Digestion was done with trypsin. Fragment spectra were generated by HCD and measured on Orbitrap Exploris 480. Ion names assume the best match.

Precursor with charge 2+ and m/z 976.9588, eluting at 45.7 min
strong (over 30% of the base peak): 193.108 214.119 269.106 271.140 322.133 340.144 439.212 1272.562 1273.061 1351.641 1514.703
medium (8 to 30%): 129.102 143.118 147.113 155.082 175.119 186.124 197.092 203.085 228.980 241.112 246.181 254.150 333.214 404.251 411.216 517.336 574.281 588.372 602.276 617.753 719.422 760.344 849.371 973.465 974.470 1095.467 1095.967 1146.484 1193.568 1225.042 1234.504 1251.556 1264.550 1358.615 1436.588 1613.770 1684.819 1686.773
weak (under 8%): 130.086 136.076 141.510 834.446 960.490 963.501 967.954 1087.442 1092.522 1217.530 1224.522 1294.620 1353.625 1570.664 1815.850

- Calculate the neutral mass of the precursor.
  With 1.00728 as the proton mass, (m/z − 1.00728) × 2 = 1951.903 Da.

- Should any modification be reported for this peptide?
  No, none to report.

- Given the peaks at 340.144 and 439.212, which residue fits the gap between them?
  Gap: 99.068 | Match: valine (V) | Residue mass: 99.068

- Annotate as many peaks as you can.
  y1-H2O at 129.102, y1-NH3 at 130.086, Imm-Y at 136.076, y1 at 147.113, int(MA) at 203.085, a2 at 241.112, y2 at 246.181, b2 at 269.106, b3-H2O at 322.133, y3 at 333.214, b3 at 340.144, y4 at 404.251, a4 at 411.216, b4 at 439.212, y5 at 517.336, a5 at 574.281, y6 at 588.372, b5 at 602.276, b11^2+ at 617.753, b7 at 760.344, y8 at 834.446, parent-H2O^2+ at 967.954, y10 at 1092.522, y11 at 1193.568, b11 at 1234.504, y12 at 1294.620, y13 at 1351.641, b13 at 1436.588, y14 at 1514.703, y15 at 1613.770, y16 at 1684.819, y17 at 1815.850

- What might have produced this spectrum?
  HMAVYGTTEEDMALASVK (99%)

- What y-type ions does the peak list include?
  y1, y2, y3, y4, y5, y6, y8, y10, y11, y12, y13, y14, y15, y16 and y17.

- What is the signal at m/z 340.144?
  You are looking at b3 at m/z 340.144, which corresponds to the first 3 residues (HMA), charge 1+.

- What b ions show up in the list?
  b2, b3, b4, b5, b7, b11 and b13.